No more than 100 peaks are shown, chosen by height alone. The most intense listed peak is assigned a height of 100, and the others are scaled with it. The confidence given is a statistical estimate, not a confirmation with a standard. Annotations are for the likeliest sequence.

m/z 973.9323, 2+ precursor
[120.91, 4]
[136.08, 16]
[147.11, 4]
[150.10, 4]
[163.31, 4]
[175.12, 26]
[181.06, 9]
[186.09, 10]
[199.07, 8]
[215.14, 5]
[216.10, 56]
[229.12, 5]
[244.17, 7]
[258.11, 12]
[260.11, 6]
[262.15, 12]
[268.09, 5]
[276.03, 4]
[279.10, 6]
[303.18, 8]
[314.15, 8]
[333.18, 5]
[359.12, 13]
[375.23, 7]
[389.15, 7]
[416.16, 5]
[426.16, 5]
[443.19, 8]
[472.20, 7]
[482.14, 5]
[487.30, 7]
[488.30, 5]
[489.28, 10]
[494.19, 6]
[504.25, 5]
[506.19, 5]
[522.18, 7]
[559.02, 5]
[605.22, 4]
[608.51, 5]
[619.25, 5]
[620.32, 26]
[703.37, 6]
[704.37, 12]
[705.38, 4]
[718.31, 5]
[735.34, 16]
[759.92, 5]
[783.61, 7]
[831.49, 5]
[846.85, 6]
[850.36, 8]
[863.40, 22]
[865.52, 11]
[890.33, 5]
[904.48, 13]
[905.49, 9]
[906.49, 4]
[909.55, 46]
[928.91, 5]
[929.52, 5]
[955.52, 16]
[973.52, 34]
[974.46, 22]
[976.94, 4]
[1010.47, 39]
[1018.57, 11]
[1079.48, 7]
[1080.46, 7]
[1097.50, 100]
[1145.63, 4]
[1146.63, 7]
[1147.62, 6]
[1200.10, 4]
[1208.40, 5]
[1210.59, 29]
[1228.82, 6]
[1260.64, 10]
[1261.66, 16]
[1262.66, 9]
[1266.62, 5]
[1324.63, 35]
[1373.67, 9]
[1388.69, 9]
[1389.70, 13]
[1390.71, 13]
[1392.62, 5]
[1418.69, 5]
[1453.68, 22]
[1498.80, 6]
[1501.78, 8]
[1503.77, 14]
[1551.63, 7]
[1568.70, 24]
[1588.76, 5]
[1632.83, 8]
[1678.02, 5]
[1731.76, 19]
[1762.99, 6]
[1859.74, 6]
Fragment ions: imm(Y) at 136.08; y1 at 175.12; b2-NH3 at 199.07; b2 at 216.10; y2 at 262.15; internal-YD at 279.10; internal-DEN at 359.12; y3 at 375.23; internal-DENL at 472.20; y4 at 489.28; b4 at 494.19; internal-YDEN at 522.18; b5-H2O at 605.22; y5 at 620.32; y6-NH3 at 718.31; y6 at 735.34; b7 at 850.36; y7 at 863.40; y8 at 1010.47; y9-H2O at 1079.48; y9 at 1097.50; y10 at 1210.59; y11 at 1324.63; y12 at 1453.68; y13 at 1568.70; y14 at 1731.76
Matches:
1. SQYDENLSFQDMNLSR - 0.99
Modified residues: none

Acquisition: Sampled organism(s): Homo sapiens. Fragmentation method: HCD.